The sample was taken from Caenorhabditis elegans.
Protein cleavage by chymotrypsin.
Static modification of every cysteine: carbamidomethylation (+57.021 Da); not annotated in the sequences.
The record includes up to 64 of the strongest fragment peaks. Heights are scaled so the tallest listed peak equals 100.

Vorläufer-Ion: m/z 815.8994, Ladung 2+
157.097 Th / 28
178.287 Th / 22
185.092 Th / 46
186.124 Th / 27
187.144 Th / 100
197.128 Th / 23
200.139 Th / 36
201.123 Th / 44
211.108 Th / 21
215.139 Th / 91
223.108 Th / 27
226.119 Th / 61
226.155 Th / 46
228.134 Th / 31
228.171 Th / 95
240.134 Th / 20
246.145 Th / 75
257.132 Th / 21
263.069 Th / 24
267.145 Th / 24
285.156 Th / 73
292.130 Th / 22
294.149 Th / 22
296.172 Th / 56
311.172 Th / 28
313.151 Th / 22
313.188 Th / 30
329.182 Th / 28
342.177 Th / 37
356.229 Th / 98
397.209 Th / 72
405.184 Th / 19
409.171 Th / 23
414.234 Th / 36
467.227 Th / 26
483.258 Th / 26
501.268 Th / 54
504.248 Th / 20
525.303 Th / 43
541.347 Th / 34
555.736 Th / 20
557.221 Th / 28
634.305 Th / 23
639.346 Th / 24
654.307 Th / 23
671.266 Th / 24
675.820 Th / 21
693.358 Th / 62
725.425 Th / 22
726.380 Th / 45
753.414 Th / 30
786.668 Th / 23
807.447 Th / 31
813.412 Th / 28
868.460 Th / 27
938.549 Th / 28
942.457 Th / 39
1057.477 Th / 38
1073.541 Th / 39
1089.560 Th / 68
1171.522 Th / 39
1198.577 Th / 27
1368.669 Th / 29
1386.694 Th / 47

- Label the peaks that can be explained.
  * 246.145 = y2+ +LN
* 185.092 = b2+ +SP
* 313.188 = b3+ +K
* 414.234 = b4+ +T
* 501.268 = b5+ +S
* 726.380 = b7+ +PQ
* 813.412 = b8+ +S
* 942.457 = b9+ +E
* 1057.477 = b10+ +D
* 1171.522 = b11+ +N
* 228.134 = y2-H2O+
* 329.182 = y3-H2O+
* 397.209 = b4-NH3+
* 483.258 = b5-H2O+
* 157.097 = a2+
* 313.151 = internal SPQ
* 557.221 = internal PQSED
* 639.346 = internal PKTSPQ
* 671.266 = internal PQSEDN

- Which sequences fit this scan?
  SPKTSPQSEDNLTLN (very strong, 99%)

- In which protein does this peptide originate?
  Carboxylesterase type B domain-containing protein (cest-25, Q9BL43), residues 87 to 101.

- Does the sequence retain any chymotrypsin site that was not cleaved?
  Cleavage did not occur after L12 and L14; the total is 2.

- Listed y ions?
  y2.